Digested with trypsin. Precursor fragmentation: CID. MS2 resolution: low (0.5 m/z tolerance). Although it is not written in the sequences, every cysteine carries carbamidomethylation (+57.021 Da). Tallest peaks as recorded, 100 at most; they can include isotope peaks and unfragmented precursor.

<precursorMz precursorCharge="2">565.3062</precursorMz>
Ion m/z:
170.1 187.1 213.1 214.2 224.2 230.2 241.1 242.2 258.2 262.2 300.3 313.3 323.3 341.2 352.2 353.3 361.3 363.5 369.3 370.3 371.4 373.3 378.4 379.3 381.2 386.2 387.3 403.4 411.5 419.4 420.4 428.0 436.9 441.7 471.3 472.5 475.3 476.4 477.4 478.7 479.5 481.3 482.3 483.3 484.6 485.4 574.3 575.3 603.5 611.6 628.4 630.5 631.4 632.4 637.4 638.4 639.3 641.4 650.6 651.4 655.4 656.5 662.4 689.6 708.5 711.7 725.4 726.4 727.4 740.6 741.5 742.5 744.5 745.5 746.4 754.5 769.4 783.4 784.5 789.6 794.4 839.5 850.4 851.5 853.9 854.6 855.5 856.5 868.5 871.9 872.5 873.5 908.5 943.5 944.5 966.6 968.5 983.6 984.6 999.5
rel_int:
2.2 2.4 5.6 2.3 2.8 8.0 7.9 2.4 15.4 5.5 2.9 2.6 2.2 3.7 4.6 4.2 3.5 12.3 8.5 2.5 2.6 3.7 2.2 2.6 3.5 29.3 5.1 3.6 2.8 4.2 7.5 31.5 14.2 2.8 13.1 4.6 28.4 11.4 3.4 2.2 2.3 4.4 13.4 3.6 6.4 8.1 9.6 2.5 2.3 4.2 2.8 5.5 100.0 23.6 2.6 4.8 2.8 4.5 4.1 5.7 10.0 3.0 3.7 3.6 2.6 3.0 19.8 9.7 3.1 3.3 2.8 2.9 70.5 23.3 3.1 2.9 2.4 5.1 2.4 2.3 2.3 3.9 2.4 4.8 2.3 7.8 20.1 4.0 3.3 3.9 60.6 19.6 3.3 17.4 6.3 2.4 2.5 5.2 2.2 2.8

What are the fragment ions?
a2 at 230.2, b2 at 258.2, y2 at 262.2, y3 at 361.3, b3-NH3 at 369.3, b3-NH3 13C at 370.3, b3 at 386.2, b3 13C at 387.3, y8-H2O++ at 428.0, y8++ at 436.9, a4 at 471.3, y4 at 475.3, y4 13C at 476.4, b4-H2O at 481.3, b4-NH3 at 482.3, b4-NH3 13C at 483.3, y5 at 574.3, y5 13C at 575.3, y6 at 631.4, y6 13C at 632.4, b6-H2O at 637.4, b6-NH3 at 638.4, b6 at 655.4, b6 13C at 656.5, y7 at 744.5, y7 13C at 745.5, b7 at 769.4, b8-NH3 at 851.5, y8-H2O at 854.6, y8-NH3 at 855.5, y8-NH3 13C at 856.5, b8 at 868.5, y8 at 872.5, y8 13C at 873.5, y9 at 943.5, y9 13C at 944.5, b9-NH3 at 966.6, b9 at 983.6, b9 13C at 984.6

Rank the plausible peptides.
WAQLGVNVDK
How sure: 0.99
Other candidates: none